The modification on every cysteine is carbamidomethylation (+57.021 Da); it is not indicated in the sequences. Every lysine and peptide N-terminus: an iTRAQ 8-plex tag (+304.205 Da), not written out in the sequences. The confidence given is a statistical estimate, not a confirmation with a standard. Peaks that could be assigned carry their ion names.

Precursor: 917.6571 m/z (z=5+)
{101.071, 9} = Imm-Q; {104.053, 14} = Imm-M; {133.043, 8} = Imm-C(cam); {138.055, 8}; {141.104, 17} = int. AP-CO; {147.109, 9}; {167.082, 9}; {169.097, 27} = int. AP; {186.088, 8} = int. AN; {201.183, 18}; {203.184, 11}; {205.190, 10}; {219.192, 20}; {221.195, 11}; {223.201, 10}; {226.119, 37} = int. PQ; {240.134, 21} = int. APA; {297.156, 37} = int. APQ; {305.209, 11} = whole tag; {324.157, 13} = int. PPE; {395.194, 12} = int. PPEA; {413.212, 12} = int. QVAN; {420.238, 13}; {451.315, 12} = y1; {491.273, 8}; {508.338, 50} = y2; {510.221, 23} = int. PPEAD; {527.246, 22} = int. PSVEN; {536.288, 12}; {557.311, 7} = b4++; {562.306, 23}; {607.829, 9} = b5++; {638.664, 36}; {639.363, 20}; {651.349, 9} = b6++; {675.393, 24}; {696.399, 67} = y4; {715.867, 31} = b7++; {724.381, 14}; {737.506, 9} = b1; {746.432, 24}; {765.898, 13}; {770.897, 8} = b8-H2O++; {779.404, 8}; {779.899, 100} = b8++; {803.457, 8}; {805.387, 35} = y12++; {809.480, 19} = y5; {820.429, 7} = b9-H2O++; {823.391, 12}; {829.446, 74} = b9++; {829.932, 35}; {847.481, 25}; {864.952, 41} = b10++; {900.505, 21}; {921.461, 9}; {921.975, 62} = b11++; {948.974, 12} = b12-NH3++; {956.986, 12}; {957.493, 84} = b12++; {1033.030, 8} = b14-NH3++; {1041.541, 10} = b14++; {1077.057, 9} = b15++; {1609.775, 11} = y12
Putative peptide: KCSETSEQVANAPAAPQAPSVENPPEADCMLGMGK (near certain, 99%)
PTMs: only the fixed ones | Precursor error: -0.9 ppm | Share of listed intensity explained: 69% | Bond coverage: 17 of 34 | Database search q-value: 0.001 | Organism: Capra hircus | Measured neutral mass: 4583.249 Da | Residues the ladder does not order: C2-E4, P13-A14, P16-N23, P24-M30, G32-M33

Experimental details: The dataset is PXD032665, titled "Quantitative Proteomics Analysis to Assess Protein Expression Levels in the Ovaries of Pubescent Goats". The sample is from Capra hircus. Sample details: strain: Anhui white goat; material: ovary; itraq mix: prepubertal and pubertal ovaries. Protease used: trypsin. Instrument of acquisition: Q Exactive HF.